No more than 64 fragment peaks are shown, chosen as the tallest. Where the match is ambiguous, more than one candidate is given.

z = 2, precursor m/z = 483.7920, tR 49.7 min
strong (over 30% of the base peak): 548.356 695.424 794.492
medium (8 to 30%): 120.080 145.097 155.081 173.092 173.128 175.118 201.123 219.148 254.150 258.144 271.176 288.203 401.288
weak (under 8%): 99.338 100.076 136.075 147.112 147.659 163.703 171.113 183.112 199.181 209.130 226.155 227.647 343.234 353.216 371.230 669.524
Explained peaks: y1 +R at 175.118 | y2 +I at 288.203 | y3 +L at 401.288 | y4 +F at 548.356 | y5 +F at 695.424 | y6 +V at 794.492 | b2 +AT at 173.092 | y2-NH3 at 271.176 | b2-H2O at 155.081 | b3-H2O at 254.150 | a2 at 145.097 | TV-CO internal at 173.128 | TV-H2O internal at 183.112 | TV internal at 201.123 | Imm-F at 120.080
Leading candidate: ATVFFLIR (0.99)
Modifications: none
Chemical formula: C48H75N11O10
Monoisotopic mass: 965.5698 Da
Precursor error: -0.4 ppm
Intensity explained: 79%
Cleavages seen: 6 of 7
Protein match: Nucleoporin NUP192 (NUP192, P47054)
Protein's organism: Saccharomyces cerevisiae
Order taken from the database: A1-T2

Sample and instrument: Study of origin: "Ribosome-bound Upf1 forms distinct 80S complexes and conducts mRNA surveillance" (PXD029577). Organism of origin: Saccharomyces cerevisiae. Sample details: method: Orbitrap Fusion Lumos, C-terminal FLAG tag dataset. The protein sample was treated with trypsin for digestion.